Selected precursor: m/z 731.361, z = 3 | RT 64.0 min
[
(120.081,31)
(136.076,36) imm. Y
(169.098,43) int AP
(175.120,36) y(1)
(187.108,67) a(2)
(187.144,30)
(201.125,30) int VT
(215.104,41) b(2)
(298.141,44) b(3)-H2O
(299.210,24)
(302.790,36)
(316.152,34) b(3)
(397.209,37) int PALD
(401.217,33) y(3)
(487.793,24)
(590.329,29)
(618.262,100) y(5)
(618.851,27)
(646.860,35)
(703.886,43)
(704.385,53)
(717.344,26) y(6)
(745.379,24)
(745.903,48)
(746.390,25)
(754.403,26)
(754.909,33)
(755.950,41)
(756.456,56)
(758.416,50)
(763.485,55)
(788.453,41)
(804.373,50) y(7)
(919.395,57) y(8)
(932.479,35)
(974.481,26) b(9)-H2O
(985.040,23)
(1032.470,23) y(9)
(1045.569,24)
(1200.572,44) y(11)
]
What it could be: {"DVTLTVEYAPALDSVGC(cam)PER": "99%"}
Elemental formula: C94H150N24O34S | Monoisotopic mass: 2191.0467 Da | Intensity explained: 47% | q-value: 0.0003 | From protein: Intercellular adhesion molecule 5 (Icam5, D4A435) | Protein's organism: Rattus norvegicus | Neutral mass: 2191.061 Da | Residues whose order the peaks leave open: D1-V2, L4-A9, P10-A11, G16-C17, P18-E19

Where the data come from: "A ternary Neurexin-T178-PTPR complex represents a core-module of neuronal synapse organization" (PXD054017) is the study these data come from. Organisms in this study: Mus musculus and Rattus norvegicus. Proteolytic enzyme: trypsin. The fragmentation method was HCD.